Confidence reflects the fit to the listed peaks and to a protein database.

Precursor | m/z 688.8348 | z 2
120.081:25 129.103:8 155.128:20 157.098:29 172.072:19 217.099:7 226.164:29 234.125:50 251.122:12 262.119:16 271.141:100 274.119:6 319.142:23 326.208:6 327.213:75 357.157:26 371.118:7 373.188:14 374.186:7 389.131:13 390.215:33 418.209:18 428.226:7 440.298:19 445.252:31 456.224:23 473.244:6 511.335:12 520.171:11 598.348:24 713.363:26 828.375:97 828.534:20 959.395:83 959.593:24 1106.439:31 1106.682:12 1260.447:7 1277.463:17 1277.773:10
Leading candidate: VGNFMDDSAITAK[Label:13C(6)15N(2)] [0.99]
PTMs: a heavy SILAC label on K13; Error: +1.3 ppm; Explained intensity: 40%; Bond coverage: 8 of 12; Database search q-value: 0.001; Source protein: Osmotically-inducible protein Y (osmY, P0AFH8); Neutral mass: 1375.655 Da; Order taken from the database: V1-G2, M5-S8
Assigned peaks:
120.081,imm. F
129.103,a2
155.128,y1
157.098,b2
226.164,y2
271.141,b3
319.142,internal GNF
327.213,y3
389.131,internal DDSA
390.215,a4
418.209,b4
440.298,y4
511.335,y5

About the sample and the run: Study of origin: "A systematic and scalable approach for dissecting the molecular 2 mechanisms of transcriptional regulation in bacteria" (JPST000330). In terms of species, the sample is from Escherichia coli. Digestion protease: trypsin. Acquisition: HCD on LTQ Orbitrap Elite.